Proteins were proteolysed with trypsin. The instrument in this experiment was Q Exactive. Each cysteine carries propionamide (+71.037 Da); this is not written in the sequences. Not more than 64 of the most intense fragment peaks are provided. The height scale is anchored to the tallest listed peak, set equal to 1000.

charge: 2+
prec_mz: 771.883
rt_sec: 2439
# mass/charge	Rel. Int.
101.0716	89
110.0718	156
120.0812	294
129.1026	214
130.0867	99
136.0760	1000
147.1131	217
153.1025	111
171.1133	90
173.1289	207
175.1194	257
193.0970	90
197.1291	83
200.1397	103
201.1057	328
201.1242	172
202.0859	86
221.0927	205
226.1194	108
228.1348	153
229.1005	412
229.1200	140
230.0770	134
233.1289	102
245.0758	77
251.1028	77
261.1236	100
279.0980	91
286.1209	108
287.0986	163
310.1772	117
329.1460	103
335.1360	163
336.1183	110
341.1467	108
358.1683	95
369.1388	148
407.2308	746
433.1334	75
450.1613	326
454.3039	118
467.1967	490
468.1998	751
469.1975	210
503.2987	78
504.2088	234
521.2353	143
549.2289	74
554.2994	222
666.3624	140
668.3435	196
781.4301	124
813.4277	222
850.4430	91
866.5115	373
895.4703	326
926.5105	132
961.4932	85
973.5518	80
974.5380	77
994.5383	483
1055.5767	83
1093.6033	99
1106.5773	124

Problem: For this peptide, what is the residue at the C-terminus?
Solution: It is lysine (K).

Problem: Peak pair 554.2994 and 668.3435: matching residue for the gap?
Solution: Observed difference: 114.0441. Matching residue: asparagine (N). Residue mass: 114.0429.

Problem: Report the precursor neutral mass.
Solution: Mass (neutral) 1541.751 Da, computed as (m/z − 1.00728) × 2.

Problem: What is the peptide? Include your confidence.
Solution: YGNDVVNINFPYK
Match confidence: 99%

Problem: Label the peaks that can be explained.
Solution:
120.0812: Imm-F
129.1026: y1-H2O
130.0867: y1-NH3
136.0760: Imm-Y
147.1131: y1
193.0970: a2
221.0927: b2
287.0986: internal GND
310.1772: y2
329.1460: internal NDV
335.1360: b3
407.2308: y3
433.1334: b4-NH3
450.1613: b4
521.2353: a5
549.2289: b5
554.2994: y4
668.3435: y5
781.4301: y6
895.4703: y7
994.5383: y8
1093.6033: y9

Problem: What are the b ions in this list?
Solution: b2, b3, b4 and b5.

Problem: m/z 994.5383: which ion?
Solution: mz=994.5383; ion=y8; description=the last 8 residues (VNINFPYK), charge 1+

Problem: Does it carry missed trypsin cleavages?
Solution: None present.